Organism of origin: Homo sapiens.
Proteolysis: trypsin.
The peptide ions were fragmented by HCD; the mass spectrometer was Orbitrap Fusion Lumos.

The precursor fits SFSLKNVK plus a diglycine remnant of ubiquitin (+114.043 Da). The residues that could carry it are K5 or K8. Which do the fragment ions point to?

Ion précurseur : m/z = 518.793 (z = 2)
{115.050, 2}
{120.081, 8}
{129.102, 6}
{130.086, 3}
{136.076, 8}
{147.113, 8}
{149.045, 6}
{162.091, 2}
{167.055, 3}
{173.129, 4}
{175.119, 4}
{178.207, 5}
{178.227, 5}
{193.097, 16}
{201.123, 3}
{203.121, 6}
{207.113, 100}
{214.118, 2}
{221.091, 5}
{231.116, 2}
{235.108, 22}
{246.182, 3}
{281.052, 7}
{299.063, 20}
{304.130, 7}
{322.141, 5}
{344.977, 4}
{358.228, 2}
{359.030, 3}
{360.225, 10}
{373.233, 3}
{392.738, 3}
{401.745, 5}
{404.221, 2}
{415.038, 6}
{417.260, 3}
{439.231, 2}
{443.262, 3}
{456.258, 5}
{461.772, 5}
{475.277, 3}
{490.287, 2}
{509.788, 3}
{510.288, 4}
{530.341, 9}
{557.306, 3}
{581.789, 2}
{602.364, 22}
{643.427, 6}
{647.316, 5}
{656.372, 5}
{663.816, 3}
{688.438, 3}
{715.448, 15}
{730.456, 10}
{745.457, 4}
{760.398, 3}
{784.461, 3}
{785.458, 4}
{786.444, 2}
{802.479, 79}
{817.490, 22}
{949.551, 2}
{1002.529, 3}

It is K5, and not K8, that fits y1 at 147.113 and y2 at 246.182. The modified residue is K5: SFSLK(+114.04)NVK.

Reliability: confident
Peak annotations: 120.08: immonium F; 129.10: y1-H2O; 130.09: y1-NH3; 147.11: y1; 173.13: int SL-CO; 201.12: int SL; 207.11: a2; 214.12: int NV; 235.11: b2; 246.18: y2; 304.13: b3-H2O; 322.14: b3; 358.23: y5++; 360.23: y3; 392.74: y6-H2O++; 401.75: y6++; 443.26: int SLK(+114.04); 456.26: int K(+114.04)NV; 475.28: y7++; 509.79: precursor-H2O++; 557.31: int SLK(+114.04)N; 602.36: y4; 715.45: y5; 784.46: y6-H2O; 785.46: y6-NH3; 802.48: y6; 949.55: y7